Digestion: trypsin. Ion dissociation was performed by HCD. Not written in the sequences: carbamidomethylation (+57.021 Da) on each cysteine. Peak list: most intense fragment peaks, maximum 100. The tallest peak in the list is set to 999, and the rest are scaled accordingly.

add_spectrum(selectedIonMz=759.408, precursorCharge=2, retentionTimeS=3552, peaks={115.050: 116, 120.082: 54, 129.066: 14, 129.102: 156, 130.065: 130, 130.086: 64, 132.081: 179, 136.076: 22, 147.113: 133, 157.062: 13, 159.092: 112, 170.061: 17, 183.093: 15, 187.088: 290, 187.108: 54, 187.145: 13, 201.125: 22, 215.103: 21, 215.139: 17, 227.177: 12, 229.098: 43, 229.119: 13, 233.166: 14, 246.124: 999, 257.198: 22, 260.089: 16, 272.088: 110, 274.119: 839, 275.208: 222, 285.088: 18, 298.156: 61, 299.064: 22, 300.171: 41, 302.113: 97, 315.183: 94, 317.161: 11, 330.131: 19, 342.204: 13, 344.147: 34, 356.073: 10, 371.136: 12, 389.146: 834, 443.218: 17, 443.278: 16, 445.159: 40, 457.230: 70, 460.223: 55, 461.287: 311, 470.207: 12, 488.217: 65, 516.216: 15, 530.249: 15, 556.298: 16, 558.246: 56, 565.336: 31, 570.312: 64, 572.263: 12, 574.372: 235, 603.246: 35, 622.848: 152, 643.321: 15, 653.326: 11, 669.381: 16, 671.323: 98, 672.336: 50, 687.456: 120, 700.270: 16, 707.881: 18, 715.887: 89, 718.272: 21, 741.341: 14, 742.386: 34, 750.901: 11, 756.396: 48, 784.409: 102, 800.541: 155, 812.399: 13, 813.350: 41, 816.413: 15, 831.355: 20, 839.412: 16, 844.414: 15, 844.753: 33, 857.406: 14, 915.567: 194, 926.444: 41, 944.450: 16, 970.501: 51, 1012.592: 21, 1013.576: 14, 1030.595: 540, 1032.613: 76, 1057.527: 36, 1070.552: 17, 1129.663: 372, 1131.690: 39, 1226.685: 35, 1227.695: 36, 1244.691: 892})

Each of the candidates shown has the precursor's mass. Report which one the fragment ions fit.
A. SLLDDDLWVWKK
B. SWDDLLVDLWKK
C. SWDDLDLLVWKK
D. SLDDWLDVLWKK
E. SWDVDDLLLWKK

E, sequence SWDVDDLLLWKK. b and y ions that find a matching peak: 6 for A, 13 for B, 11 for C, 8 for D and 20 for E.

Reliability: 0.99
Explained peaks:
ion	m/z
a2	246.124
y10	1244.691
b2	274.119
b3	389.146
y8	1030.595
y9	1129.663
y3	461.287
y4	574.372
y2	275.208
y7	915.567
y1-H2O	129.102
y6	800.541
y10(2+)	622.848
y1	147.113
y5	687.456
imm W	159.092
int(WD)	302.113
int(WK)	315.183
y11(2+)	715.887
int(DDLL)	457.230
b4	488.217
y1-NH3	130.086
a4	460.223
int(DV-CO)	187.108
int(LW)	300.171
int(DVDD)	445.159
y10-H2O 13C	1227.695
b9	1057.527
y10-H2O	1226.685
b5	603.246
int(DDL)	344.147
y9(2+)	565.336
y2-H2O	257.198
int(DL-CO)	201.125
int(DV)	215.103
y8-H2O	1012.592
b6	718.272
b7	831.355
int(DVD)	330.131
y3-H2O	443.278
y8-NH3	1013.576
int(DL)	229.119
int(DLL)	342.204
b4-H2O	470.207
int(LL)	227.177
b3-H2O	371.136